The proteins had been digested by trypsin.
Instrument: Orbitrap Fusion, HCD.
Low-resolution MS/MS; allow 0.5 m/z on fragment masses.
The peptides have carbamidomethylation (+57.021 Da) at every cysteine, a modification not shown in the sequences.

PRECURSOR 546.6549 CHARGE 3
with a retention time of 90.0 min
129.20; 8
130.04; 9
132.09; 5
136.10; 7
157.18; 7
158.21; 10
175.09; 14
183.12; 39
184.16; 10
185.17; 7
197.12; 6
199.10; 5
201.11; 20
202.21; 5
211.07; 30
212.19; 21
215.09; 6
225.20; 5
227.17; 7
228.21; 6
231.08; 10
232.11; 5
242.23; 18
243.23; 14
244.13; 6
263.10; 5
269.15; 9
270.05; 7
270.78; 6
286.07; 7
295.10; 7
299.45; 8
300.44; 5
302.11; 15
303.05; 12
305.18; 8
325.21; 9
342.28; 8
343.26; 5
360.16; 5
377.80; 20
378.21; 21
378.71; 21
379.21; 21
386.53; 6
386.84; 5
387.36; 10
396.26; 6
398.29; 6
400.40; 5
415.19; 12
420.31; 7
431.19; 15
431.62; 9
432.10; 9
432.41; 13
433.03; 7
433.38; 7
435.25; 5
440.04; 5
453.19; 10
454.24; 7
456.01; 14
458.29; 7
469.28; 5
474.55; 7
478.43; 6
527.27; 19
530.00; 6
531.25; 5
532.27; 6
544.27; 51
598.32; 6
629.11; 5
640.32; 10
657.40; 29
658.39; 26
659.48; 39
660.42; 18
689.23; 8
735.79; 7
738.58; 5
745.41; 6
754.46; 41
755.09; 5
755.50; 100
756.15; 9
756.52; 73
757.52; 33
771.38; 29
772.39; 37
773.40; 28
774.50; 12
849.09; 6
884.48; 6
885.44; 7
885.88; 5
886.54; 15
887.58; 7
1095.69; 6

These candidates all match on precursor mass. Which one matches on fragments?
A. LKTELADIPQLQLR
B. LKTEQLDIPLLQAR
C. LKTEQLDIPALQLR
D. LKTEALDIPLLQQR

Option D. The matched b and y ions number 10 for A, 6 for B, 5 for C and 13 for D.

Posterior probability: 0.98
Marked peaks:
* 175.09 = y1
* 431.19 = y3
* 544.27 = y4
* 657.40 = y5
* 754.46 = y6
* 1095.69 = y9
* 242.23 = b2
* 771.38 = b7
* 884.48 = b8
* 527.27 = y4-NH3
* 640.32 = y5-NH3
* 325.21 = b3-H2O
* 659.48 = b12-H2O^2+